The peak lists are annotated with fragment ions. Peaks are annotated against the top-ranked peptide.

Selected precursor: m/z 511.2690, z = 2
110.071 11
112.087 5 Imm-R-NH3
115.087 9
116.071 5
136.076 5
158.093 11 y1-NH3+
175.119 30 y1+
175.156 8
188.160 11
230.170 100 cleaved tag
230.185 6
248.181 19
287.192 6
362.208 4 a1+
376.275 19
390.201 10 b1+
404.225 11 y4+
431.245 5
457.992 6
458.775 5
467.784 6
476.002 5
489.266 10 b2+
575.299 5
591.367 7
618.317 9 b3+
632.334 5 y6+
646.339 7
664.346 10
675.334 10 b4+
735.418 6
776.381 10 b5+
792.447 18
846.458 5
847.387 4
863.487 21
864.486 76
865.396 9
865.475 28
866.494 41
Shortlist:
  [+229.1629]-C[+57.0215]VEGTAR 99%
Modifications: a TMT 6/10/11-plex tag on the N-terminus and carbamidomethylation on C1
Chemical formula: C38[13C]4H73N12[15N]O14S
Calculated monoisotopic mass: 1020.5225 Da
Matched intensity: 37%
Bonds covered: 6 of 6
Measured neutral mass: 1020.523 Da
Peptide ends: one end was not made by the enzyme

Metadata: The sample material stems from Homo sapiens. Sample details: strain: HEK293; material: cell lysate; treatment: anti-myc co-immunoprecipitation (PMP22 bait); extract: anti-myc immunoprecipitate; method: TMT 6-plex, MudPIT LC-MS/MS. The peptides result from digestion with trypsin. The technique used to fragment the peptides was HCD.